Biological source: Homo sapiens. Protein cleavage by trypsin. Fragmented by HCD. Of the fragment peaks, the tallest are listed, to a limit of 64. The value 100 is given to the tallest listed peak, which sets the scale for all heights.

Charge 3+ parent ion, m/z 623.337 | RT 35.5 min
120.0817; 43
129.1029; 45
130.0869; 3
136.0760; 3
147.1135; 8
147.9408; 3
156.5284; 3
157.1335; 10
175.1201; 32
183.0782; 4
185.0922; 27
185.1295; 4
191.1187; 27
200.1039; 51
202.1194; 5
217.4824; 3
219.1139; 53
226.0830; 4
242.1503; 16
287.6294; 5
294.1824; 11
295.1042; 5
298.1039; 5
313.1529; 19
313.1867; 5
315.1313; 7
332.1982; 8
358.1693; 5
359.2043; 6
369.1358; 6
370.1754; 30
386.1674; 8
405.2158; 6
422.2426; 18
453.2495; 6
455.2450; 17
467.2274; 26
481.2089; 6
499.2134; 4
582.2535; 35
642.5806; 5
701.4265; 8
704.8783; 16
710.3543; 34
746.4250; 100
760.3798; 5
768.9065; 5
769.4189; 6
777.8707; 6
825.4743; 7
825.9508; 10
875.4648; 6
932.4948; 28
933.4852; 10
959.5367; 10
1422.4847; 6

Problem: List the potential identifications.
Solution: FALQKLEEAKKDYER
Confidence: 99%

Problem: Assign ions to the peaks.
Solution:
  219.11 b2
  120.08 immonium F
  582.25 y4
  710.35 y5
  175.12 y1
  191.12 a2
  467.23 y3
  455.25 y7 2+
  704.88 y11 2+
  332.20 b3
  768.91 y12 2+
  313.19 int(ALQ)
  136.08 immonium Y